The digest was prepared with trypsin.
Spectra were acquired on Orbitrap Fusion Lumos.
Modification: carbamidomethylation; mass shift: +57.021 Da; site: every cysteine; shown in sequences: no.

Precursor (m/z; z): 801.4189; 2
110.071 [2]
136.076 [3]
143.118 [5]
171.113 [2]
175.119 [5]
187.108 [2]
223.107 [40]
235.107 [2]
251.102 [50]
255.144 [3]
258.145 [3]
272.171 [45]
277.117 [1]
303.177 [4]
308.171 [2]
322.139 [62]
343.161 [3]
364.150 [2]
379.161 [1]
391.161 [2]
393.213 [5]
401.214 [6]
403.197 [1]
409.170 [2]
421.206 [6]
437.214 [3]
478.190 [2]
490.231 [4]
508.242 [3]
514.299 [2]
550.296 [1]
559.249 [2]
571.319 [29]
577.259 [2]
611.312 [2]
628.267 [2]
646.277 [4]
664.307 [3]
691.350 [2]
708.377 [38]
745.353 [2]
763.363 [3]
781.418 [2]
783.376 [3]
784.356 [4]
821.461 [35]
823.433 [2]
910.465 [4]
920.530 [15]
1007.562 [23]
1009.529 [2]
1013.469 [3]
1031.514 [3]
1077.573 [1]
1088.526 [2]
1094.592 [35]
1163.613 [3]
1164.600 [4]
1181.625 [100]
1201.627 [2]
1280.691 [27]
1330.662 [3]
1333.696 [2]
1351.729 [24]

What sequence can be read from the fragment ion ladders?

The uncharged mass of the precursor at m/z 801.4189 (2+) is 1600.823 Da.

y series from the C-terminal end, starting value H2O + H+ (19.018):
y1 175.119: +156.101 = R
y2 272.171: +97.052 = P
y3 401.214: +129.043 = E
y4 514.299: +113.085 = L/I
y5 571.319: +57.020 = G
y6 708.377: +137.058 = H
y7 821.461: +113.084 = L/I
y8 920.530: +99.069 = V
y9 1007.562: +87.032 = S
y10 1094.592: +87.030 = S
y11 1181.625: +87.033 = S
y12 1280.691: +99.066 = V
y13 1351.729: +71.038 = A
Difference between MH+ and the last y ion: 250.10 = a gap consistent with S + Y

Starting from a proton (1.007), the b series reads from the N-terminus:
b2 251.102: +250.095 = a gap consistent with S + Y
b3 322.139: +71.037 = A
b4 421.206: +99.067 = V
b5 508.242: +87.036 = S
b ion 1031.514: +523.272 = an unresolved gap
b ion 1088.526: +57.012 = G
b ion 1201.627: +113.101 = L/I
b ion 1330.662: +129.035 = E
From the end of the b ladder to the whole peptide (MH+, less water): 253.16 = a gap consistent with P + R

The steps fix (250.095 Da)AVSSSVLHGLEPR, where a mass stands for residues that they leave open. Any L could be I.

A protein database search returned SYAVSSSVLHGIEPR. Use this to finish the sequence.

The gap of 250.095 is SY, calculated 250.095.
Total: 1600.821 Da calculated, 1600.823 Da from the precursor.

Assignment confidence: almost certain
Explained peaks:
175.119: y1
272.171: y2
401.214: y3
514.299: y4
571.319: y5
708.377: y6
821.461: y7
920.530: y8
1007.562: y9
1094.592: y10
1181.625: y11
1280.691: y12
1351.729: y13
251.102: b2
322.139: b3
421.206: b4
508.242: b5
1031.514: b10
1088.526: b11
1201.627: b12
1330.662: b13
255.144: y2-NH3
691.350: y6-NH3
1077.573: y10-NH3
1163.613: y11-H2O
1164.600: y11-NH3
403.197: b4-H2O
490.231: b5-H2O
577.259: b6-H2O
763.363: b8-H2O
223.107: a2
393.213: a4
143.118: int(AV-CO)
171.113: int(AV)
187.108: int(VS)
235.107: int(YA)
258.145: int(AVS)
308.171: int(LHG)
437.214: int(HGIE)
110.071: immonium H
136.076: immonium Y